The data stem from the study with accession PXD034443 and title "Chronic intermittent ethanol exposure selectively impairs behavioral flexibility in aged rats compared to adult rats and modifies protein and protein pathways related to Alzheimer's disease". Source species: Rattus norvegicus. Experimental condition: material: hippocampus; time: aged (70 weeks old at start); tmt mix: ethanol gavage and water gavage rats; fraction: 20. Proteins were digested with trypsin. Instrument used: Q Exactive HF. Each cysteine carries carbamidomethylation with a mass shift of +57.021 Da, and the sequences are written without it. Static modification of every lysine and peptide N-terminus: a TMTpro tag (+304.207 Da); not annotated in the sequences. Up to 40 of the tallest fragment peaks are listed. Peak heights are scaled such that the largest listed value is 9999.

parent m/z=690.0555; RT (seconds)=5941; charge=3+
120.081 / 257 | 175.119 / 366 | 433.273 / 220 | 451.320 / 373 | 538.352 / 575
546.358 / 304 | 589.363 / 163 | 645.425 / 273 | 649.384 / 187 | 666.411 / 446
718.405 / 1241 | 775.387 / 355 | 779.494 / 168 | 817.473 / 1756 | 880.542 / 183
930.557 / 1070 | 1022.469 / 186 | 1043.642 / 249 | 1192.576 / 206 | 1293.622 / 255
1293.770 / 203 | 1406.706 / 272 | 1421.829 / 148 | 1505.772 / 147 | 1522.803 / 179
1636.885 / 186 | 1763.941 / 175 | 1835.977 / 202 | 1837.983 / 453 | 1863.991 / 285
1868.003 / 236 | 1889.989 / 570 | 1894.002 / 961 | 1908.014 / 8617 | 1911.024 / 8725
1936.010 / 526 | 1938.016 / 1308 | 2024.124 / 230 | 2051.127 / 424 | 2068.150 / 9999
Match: QIVLTGILEQVVNCR with a sodium ion in place of a proton (+21.982 Da); the site is not settled
Confidence: low
Precursor neutral mass: 2067.145 Da
Fragment annotation:
y1	175.12
y6	775.39
y13	1522.80
b1	433.27
b2	546.36
b3	645.43
b9	1293.77
b10	1421.83
y8-NH3	1022.47
y10-NH3	1192.58
y11-NH3	1293.62
y12-NH3	1406.71
y13-NH3	1505.77
precursor	2068.15